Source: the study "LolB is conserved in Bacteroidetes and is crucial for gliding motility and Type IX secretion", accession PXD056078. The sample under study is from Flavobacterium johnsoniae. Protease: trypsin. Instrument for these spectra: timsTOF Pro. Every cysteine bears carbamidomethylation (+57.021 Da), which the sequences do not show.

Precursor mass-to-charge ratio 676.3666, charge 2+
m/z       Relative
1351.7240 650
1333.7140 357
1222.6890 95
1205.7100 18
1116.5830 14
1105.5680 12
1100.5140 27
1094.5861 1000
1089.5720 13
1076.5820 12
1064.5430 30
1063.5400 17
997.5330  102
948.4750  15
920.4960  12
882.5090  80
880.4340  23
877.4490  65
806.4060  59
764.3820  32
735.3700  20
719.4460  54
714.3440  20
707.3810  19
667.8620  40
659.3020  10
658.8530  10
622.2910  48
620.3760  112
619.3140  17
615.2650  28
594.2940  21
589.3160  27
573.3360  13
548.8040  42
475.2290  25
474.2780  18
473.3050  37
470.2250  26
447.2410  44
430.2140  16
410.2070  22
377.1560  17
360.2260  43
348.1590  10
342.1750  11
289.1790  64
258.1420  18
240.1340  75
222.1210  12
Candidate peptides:
* EKPDYVFLAAAK (near certain, 99%)
Modified residues: none | Precursor error: +0.2 ppm | Intensity explained: 70% | Species: Flavobacterium johnsoniae | Neutral mass: 1350.719 Da
Annotation: {"1094.5861": "y(10)", "1351.7240": "prec", "620.3760": "y(6)", "997.5330": "y(9)", "1222.6890": "y(11)", "882.5090": "y(8)", "240.1340": "b(2)-H2O", "719.4460": "y(7)", "622.2910": "int(PDYVF)", "360.2260": "y(4)", "667.8620": "prec-NH3 2+", "473.3050": "y(5)", "470.2250": "b(4)", "410.2070": "int(YVF)", "735.3700": "int(PDYVFL)", "714.3440": "b(6)-H2O", "258.1420": "b(2)", "1063.5400": "b(9)", "1116.5830": "b(10)-H2O", "1076.5820": "y(10)-H2O"}